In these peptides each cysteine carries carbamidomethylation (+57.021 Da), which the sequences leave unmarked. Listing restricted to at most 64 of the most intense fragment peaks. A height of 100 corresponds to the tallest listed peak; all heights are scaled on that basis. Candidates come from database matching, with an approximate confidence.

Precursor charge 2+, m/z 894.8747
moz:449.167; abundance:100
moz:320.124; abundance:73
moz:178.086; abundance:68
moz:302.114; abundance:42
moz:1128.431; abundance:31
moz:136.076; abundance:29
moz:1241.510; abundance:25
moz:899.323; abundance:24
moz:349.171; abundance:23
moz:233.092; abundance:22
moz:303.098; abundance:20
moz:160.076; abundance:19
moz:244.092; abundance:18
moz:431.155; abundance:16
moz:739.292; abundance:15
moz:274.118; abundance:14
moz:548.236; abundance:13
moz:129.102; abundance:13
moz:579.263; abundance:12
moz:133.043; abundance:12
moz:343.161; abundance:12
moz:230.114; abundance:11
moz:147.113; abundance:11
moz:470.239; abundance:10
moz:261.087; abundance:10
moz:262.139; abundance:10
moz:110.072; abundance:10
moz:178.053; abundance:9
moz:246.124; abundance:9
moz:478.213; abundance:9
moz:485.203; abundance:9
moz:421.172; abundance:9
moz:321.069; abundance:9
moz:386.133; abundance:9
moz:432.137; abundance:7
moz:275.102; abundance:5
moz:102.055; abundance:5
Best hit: (+42.01)-YNEVLTQCCTESDK
Assignment confidence: 0.55
Precursor neutral mass: 1787.735 Da
Fragment ions:
mz,ion
449.167,b3
320.124,b2
178.086,a1
302.114,b2-H2O
1128.431,y9
136.076,imm Y
1241.510,y10
899.323,y7
349.171,y3
303.098,b2-NH3
244.092,internal NE
431.155,b3-H2O
739.292,y6
548.236,b4
129.102,y1-H2O
579.263,y5
133.043,imm C(cam)
343.161,internal NEV
230.114,internal TQ
147.113,y1
262.139,y2
478.213,y4
421.172,a3
321.069,internal CC
432.137,b3-NH3
102.055,imm E

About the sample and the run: Sampled organism(s): Rattus norvegicus. The sample: method: nanoLC-MS/MS, data-dependent acquisition, label-free. The peptides come from proteins digested with trypsin.